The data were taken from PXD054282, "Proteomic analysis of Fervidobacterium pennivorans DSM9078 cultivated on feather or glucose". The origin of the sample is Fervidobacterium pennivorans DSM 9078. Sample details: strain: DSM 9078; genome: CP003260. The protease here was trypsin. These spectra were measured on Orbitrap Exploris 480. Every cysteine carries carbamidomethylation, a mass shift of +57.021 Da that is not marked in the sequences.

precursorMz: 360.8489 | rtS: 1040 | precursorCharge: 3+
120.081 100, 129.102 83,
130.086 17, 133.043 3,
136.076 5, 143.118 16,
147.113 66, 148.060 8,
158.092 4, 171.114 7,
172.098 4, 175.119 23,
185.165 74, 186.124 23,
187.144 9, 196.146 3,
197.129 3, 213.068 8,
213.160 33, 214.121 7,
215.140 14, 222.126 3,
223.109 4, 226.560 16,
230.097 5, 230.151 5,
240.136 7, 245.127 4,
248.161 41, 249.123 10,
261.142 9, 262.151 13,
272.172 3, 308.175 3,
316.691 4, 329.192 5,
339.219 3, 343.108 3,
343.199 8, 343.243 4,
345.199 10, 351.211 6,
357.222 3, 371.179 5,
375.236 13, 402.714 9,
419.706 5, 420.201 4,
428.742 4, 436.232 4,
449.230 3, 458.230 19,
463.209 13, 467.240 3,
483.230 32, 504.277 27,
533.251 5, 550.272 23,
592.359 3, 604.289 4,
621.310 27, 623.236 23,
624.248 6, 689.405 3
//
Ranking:
- FEDGKEISR: firm
PTMs: none; Molecular formula: C46H73N13O17; Intensity explained: 27%; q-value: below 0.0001; Source protein: Dinitrogenase iron-molybdenum cofactor biosynthesis domain-containing protein (Ferpe_1872, H9UEH8); Location: 28-36; Precursor neutral mass: 1079.525 Da; Peptide ends: one end was not made by the enzyme; Order not fixed by the main ion series: none
Peak assignments:
| m/z | ion |
|---|---|
| 120.08 | immonium F |
| 504.28 | y4+ |
| 175.12 | y1+ |
| 458.23 | y8-H2O++ |
| 262.15 | y2+ |
| 375.24 | y3+ |
| 345.20 | y6++ |
| 249.12 | a2+ |
| 402.71 | y7++ |
| 158.09 | y1-NH3+ |
| 245.13 | y2-NH3+ |
| 316.69 | y5++ |
| 467.24 | y8++ |
| 689.41 | y6+ |
| 357.22 | y3-H2O+ |
| 308.18 | y5-NH3++ |